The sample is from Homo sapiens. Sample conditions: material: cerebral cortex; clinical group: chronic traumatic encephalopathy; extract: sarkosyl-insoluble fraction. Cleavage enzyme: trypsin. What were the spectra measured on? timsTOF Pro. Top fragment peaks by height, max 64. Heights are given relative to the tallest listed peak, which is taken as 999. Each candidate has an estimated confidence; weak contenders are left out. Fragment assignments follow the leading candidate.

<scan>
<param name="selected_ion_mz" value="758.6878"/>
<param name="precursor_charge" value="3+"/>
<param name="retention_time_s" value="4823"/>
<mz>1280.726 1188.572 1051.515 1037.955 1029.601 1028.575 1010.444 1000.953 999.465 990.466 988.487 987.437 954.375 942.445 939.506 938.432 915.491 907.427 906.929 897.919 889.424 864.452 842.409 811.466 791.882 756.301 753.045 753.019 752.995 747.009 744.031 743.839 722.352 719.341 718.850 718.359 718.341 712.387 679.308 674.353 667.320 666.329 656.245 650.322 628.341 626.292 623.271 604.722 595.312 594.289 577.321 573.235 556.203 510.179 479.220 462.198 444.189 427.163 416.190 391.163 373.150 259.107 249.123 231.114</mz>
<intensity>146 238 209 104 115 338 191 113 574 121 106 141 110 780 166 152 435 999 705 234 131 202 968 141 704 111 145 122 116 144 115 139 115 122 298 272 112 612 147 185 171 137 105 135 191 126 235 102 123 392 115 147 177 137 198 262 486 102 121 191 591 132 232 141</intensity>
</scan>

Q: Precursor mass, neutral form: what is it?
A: With 1.00728 as the proton mass, (m/z − 1.00728) × 3 = 2273.042 Da.

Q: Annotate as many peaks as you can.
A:
ion	m/z
y15++ 13C	907.43
y14++	842.41
y16++	942.45
y15++	906.93
y13++	791.88
b3-H2O	373.15
y17++	999.47
b4-H2O	444.19
y10++	594.29
b4	462.20
y15-H2O++	897.92
a2	249.12
y7	864.45
b3	391.16
b5-H2O	573.24
b2-H2O	259.11
precursor-NH3+++	753.02
y17-H2O++	990.47
y5	577.32
y12++	718.34

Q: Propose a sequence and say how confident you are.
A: EFNAETFTFHADIC(+71.04)TLSEK
Reliability: near certain, 99%

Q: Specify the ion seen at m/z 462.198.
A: The peak at m/z 462.198 belongs to b4, i.e. the first 4 residues (EFNA), charge 1+.

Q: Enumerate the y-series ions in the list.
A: y5, y7, y10, y12, y13, y14, y15, y16 and y17.